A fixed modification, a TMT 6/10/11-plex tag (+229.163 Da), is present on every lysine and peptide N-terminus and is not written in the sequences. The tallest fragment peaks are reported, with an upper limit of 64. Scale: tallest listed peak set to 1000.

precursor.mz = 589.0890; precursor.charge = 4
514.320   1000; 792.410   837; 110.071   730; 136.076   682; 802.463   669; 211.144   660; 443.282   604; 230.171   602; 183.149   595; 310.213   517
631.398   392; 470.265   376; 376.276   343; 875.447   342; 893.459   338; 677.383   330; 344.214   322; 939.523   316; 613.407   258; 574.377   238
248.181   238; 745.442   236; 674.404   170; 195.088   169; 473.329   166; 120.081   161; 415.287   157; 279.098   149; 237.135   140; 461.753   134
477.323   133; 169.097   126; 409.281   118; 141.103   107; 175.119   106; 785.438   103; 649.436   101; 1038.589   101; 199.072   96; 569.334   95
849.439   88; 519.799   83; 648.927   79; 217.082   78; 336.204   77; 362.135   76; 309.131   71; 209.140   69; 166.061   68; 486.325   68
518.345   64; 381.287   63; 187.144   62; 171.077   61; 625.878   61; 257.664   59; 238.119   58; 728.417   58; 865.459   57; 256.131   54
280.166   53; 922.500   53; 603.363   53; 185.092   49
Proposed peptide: NVAYDTLPIVVHGNGPTK
Estimated confidence: 0.99
Modified residues: only the fixed ones
Matched intensity: 86%
Backbone bonds with an ion: 17 of 17
From protein: Multifunctional procollagen lysine hydroxylase and glycosyltransferase LH3 (PLOD3, O60568)
Protein's organism: Homo sapiens
Residues whose order the peaks leave open: none
Explained peaks:
b3	514.320
b5	792.410
immonium H	110.071
immonium Y	136.076
y6	802.463
internal LP	211.144
b2	443.282
whole tag	230.171
internal LP-CO	183.149
internal PIV	310.213
y4	631.398
y7(2+)	470.265
y1	376.276
b6-H2O	875.447
b6	893.459
b4	677.383
b1	344.214
y7	939.523
y3	574.377
y5	745.442
y11(2+)	674.404
internal HG	195.088
a2	415.287
internal YD	279.098
internal VH	237.135
y7-NH3(2+)	461.753
y2	477.323
internal PIVV	409.281
y6-NH3	785.438
y8	1038.589
internal DT-H2O	199.072
y9(2+)	569.334
y8(2+)	519.799
internal DT	217.082
internal VVH	336.204
internal HGN	309.131
internal VH-CO	209.140
a3	486.325
y10(2+)	625.878
internal GPT-H2O	238.119
y5-NH3	728.417
a6	865.459
internal GPT	256.131
y7-NH3	922.500
internal PIVVHG	603.363

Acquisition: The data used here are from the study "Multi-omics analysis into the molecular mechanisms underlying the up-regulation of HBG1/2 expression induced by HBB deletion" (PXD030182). Sample organism: Homo sapiens. Enzyme: trypsin. Instrument used: LTQ Orbitrap. Fragmentation used: HCD.